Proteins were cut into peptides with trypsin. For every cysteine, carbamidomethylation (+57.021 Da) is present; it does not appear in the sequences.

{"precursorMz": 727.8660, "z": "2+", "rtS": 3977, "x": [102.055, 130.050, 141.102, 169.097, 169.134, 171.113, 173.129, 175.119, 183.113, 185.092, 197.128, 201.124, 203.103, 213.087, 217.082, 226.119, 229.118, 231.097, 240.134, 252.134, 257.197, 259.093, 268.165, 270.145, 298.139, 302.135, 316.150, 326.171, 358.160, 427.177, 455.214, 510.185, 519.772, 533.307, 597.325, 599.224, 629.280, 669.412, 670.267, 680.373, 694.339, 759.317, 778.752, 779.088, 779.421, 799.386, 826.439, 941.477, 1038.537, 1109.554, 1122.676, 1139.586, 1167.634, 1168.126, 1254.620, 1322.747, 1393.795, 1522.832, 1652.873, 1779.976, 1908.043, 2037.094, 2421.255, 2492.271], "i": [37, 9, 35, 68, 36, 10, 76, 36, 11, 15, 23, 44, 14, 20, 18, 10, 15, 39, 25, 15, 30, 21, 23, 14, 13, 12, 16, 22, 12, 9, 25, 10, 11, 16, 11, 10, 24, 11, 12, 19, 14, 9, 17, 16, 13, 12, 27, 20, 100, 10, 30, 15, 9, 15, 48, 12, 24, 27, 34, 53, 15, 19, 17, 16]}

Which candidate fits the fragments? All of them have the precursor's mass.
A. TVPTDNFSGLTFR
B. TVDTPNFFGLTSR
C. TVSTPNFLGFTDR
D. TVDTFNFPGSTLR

The answer is B, TVDTPNFFGLTSR. Tally of matched b and y ions: 5 for A, 10 for B, 3 for C and 8 for D.

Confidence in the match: 99%
Assignments:
173.13  a2
175.12  y1
183.11  b2-18
201.12  b2
298.14  b3-18
316.15  b3
519.77  y9^2+
533.31  y5
680.37  y6
941.48  y8
1038.54  y9
1139.59  y10
1254.62  y11